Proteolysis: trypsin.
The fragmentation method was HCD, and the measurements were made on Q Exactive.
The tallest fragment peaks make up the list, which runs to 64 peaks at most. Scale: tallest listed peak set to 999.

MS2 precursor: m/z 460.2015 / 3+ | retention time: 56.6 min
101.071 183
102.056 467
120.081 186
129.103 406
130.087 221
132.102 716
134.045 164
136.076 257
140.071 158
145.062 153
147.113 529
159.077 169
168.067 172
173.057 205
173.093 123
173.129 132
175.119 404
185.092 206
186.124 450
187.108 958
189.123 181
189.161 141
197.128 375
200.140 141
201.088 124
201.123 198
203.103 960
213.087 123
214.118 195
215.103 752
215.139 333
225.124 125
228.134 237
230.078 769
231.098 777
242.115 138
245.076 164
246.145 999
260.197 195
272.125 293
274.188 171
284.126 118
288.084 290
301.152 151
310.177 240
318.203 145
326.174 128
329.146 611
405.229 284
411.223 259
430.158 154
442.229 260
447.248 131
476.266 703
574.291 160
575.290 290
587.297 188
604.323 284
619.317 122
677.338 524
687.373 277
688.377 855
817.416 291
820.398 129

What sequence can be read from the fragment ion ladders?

The precursor ion (m/z 460.2015, charge 3+) has a neutral mass of 1377.583 Da.

Start at 19.018 (water plus a proton) and follow the y series from the C-terminus:
y1 175.119: +156.101 = R
y2 274.188: +99.069 = V
y3 405.229: +131.041 = M
y4 476.266: +71.037 = A
y5 604.323: +128.057 = Q
y7 820.398: +216.075 = maybe D + T, or E + S; order not shown
Final y -> MH+: 558.19 = an unresolved gap

With a proton (1.007) as the starting point, the b ladder from the N-terminus reads:
b2 173.057: +172.050 = maybe D + G; order not shown
b3 288.084: +115.027 = D
b5 430.158: +142.074 = a mass that would fit A + A

The complement of y 820.398 lies 129.04 from b 430.158: E

These steps get as far as <172.050>D<142.074>E<216.075>QAMVR, leaving the gaps open.

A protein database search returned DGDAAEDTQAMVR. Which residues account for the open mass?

Gap 172.050 -> DG (172.048)
Gap 142.074 -> AA (142.074)
Gap 216.075 -> DT (216.075)
Its calculated mass is 1377.583 Da, and the precursor gives 1377.583.

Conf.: very high
What each peak is: 101.07 [imm(Q)]; 102.06 [imm(E)]; 145.06 [a2]; 173.06 [b2]; 175.12 [y1]; 274.19 [y2]; 288.08 [b3]; 405.23 [y3]; 430.16 [b5]; 476.27 [y4]; 587.30 [y5-17]; 604.32 [y5]; 820.40 [y7]